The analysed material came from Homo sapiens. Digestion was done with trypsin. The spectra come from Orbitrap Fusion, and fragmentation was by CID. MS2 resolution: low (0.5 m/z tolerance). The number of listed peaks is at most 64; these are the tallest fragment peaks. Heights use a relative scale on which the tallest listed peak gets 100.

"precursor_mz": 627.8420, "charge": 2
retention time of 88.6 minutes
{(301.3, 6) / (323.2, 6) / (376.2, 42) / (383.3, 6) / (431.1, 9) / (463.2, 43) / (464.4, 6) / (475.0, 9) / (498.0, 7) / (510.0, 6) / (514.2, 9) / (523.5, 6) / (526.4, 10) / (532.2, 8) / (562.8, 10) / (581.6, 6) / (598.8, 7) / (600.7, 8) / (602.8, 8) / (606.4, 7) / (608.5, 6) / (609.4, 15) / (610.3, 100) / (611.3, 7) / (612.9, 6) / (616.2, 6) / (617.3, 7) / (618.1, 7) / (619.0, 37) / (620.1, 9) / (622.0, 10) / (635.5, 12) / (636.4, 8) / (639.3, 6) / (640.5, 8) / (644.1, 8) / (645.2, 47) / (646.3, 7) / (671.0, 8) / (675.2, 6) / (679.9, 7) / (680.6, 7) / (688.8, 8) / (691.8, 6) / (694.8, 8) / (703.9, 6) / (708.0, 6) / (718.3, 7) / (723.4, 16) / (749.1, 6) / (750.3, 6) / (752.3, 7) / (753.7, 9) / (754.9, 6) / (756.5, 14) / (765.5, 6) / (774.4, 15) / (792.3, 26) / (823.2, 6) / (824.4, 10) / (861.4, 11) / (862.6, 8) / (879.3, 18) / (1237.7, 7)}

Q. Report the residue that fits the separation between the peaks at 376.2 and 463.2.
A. It works out to 87.0, which fits serine (S) (residue mass 87.0).

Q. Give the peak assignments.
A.
m/z 376.2: y1 +K(tmt)
m/z 463.2: y2 +S
m/z 610.3: y3 +F
m/z 723.4: y4 +I
m/z 824.4: y5 +T
m/z 431.1: b4
m/z 532.2: b5 +T
m/z 645.2: b6 +I
m/z 792.3: b7 +F
m/z 879.3: b8 +S
m/z 514.2: b5-H2O
m/z 774.4: b7-H2O
m/z 861.4: b8-H2O
m/z 617.3: a6
m/z 619.0: p-H2O^2
m/z 611.3: y3+i
m/z 646.3: b6+i
m/z 862.6: b8-H2O+i

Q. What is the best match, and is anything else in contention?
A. SDVETIFSK(tmt) - 99%

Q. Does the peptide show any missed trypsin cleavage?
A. No.

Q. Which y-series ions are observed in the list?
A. y1, y2, y3, y4 and y5.

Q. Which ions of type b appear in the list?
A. b4, b5, b6, b7 and b8.

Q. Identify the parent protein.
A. RNA-binding protein Raly (RALY, Q9UKM9), residues 36 to 44.